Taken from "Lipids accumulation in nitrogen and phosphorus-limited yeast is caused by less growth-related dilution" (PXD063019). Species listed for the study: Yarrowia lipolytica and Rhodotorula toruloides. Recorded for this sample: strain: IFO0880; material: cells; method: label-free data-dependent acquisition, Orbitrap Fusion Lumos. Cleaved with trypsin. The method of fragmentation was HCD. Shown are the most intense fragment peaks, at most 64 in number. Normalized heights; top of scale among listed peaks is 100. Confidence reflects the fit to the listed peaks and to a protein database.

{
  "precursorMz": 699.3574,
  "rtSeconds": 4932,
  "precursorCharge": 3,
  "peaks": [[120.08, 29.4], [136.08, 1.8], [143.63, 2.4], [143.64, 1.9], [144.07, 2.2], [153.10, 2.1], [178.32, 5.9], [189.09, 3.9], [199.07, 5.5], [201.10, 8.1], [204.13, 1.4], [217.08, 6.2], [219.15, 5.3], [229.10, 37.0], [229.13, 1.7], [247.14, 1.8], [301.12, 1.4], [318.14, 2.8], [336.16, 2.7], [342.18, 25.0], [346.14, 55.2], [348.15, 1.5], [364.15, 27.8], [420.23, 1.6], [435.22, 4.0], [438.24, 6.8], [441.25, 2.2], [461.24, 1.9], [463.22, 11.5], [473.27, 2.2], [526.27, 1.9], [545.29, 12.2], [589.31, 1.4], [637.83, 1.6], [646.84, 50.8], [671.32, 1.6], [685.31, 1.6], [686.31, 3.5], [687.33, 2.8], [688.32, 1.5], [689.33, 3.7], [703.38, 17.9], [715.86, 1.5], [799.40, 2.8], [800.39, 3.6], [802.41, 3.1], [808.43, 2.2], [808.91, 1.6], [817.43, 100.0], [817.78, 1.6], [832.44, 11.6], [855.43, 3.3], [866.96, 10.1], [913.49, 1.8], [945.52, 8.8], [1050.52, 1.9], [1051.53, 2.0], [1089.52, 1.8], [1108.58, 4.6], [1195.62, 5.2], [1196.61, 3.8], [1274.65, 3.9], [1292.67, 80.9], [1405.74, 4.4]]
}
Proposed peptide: DTFVPMIPSYIQH[Oxidation]IPHGK - 98%
Matched intensity: 88%
Neutral mass: 2095.050 Da
Fragment assignments: 120.08 = imm F | 136.08 = imm Y | 189.09 = a2 | 199.07 = b2-H2O | 201.10 = PM-CO internal | 204.13 = y2 | 217.08 = b2 | 219.15 = FV-CO internal | 229.10 = PM internal | 247.14 = FV internal | 336.16 = a3 | 342.18 = PMI internal | 346.14 = b3-H2O | 364.15 = b3 | 420.23 = y4-H2O | 435.22 = a4 | 438.24 = y4 | 441.25 = VPMI internal | 461.24 = IPSY internal | 463.22 = b4 | 473.27 = y8++ | 526.27 = PMIPS internal | 589.31 = y10-H2O++ | 637.83 = y11-H2O++ | 646.84 = y11++ | 689.33 = PMIPSY internal | 703.38 = y12++ | 808.43 = y14-H2O++ | 808.91 = y14-NH3++ | 817.43 = y14++ | 832.44 = y7 | 866.96 = y15++ | 945.52 = y8 | 1108.58 = y9 | 1195.62 = y10 | 1274.65 = y11-H2O | 1292.67 = y11